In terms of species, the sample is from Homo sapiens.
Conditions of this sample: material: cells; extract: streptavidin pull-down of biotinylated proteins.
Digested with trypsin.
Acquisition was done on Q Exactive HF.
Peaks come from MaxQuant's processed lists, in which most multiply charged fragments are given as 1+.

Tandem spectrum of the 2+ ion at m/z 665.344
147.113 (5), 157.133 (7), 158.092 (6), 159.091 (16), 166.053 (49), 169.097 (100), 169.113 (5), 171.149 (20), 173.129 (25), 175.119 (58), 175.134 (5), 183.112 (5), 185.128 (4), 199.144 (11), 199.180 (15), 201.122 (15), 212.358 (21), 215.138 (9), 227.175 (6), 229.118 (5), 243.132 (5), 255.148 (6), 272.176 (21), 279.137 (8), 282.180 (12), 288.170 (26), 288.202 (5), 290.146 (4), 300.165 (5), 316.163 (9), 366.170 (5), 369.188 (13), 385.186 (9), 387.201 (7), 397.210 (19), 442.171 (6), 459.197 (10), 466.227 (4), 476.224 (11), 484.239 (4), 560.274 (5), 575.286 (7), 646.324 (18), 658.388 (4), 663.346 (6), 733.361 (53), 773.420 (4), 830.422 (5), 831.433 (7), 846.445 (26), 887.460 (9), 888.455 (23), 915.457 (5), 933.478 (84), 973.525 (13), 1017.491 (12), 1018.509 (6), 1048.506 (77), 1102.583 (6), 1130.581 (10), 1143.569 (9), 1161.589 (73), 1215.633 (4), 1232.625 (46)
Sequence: PALDSLSAVWDR
ID confidence: 99%
Formula: C59H92N16O19
Calculated mass: 1328.6725 Da
Matched intensity: 64%
Bonds covered: 10 of 11
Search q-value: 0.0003
Annotated peaks:
* 175.119 = y1
* 290.146 = y2
* 476.224 = y3
* 646.324 = y5
* 733.361 = y6
* 846.445 = y7
* 933.478 = y8
* 1048.506 = y9
* 1161.589 = y10
* 1232.625 = y11
* 169.097 = b2
* 282.180 = b3
* 397.210 = b4
* 484.239 = b5
* 158.092 = y1-NH3
* 459.197 = y3-NH3
* 1143.569 = y10-H2O
* 466.227 = b5-H2O
* 157.133 = AL-CO internal
* 173.129 = SL-CO internal
* 183.112 = SL-H2O internal
* 185.128 = AL internal
* 201.122 = SL internal
* 229.118 = LD internal
* 159.091 = immonium W